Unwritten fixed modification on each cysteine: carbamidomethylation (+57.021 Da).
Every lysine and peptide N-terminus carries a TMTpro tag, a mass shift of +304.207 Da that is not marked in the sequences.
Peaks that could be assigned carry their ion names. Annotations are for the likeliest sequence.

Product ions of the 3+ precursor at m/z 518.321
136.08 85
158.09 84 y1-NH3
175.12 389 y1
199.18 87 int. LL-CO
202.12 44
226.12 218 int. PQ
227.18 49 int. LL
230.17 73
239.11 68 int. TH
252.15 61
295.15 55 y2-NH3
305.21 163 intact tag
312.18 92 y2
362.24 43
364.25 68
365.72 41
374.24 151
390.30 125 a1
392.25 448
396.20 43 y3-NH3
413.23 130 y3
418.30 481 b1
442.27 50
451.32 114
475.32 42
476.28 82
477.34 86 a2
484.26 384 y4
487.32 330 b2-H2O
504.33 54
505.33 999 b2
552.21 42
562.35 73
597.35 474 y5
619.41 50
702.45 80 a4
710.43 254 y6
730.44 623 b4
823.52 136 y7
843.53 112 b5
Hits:
1) ISPQLLLATHR: firm, 99%
Mods: only the fixed ones
Molecular formula: C64[13C]7H122N18[15N]2O18
Theoretical neutral mass: 1551.9422 Da
Protein match: Metal transporter (Cnnm1, A0A8I6G7K3)
Residues: 605-615
Observed mass: 1551.941 Da
Residues whose order the peaks leave open: P3-Q4

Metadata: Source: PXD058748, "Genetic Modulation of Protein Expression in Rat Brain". Source organism: Rattus norvegicus. Sample details: material: whole brain. The digestion used trypsin. Instrument: Orbitrap Fusion; fragmentation: HCD.